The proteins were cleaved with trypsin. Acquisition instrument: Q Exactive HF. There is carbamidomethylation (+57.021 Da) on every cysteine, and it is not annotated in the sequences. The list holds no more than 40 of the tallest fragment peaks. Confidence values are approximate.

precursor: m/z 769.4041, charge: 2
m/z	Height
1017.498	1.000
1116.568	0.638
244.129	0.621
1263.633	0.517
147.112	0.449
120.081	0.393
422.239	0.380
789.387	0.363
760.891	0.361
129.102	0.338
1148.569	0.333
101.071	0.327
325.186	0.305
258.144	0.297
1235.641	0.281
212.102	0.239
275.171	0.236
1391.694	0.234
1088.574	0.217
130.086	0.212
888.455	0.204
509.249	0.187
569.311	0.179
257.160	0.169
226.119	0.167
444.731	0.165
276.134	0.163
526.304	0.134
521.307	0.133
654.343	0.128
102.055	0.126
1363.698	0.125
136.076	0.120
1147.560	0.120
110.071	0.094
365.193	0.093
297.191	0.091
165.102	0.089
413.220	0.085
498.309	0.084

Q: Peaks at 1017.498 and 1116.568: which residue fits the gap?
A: They sit 99.070 apart, and that matches valine (V) (residue mass 99.068).

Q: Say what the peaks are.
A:
- 147.112: y1 +K
- 275.171: y2 +Q
- 422.239: y3 +F
- 521.307: y4 +V
- 789.387: b7
- 888.455: b8 +V
- 444.731: b8++
- 1017.498: b9 +E
- 509.249: b9++
- 1116.568: b10 +V
- 1263.633: b11 +F
- 1391.694: b12 +Q
- 129.102: y1-H2O
- 130.086: y1-NH3
- 257.160: y2-H2O
- 258.144: y2-NH3
- 1363.698: y12-H2O
- 1088.574: a10
- 1235.641: a11
- 760.891: precursor-NH3++
- 276.134: int FQ
- 101.071: imm. Q
- 102.055: imm. E
- 120.081: imm. F

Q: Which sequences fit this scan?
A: RTAPFSEVEVFQK
Estimated probability: 99%

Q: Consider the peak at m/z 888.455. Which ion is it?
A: The signal at m/z 888.455 corresponds to b8, namely the first 8 residues (RTAPFSEV), charge 1+.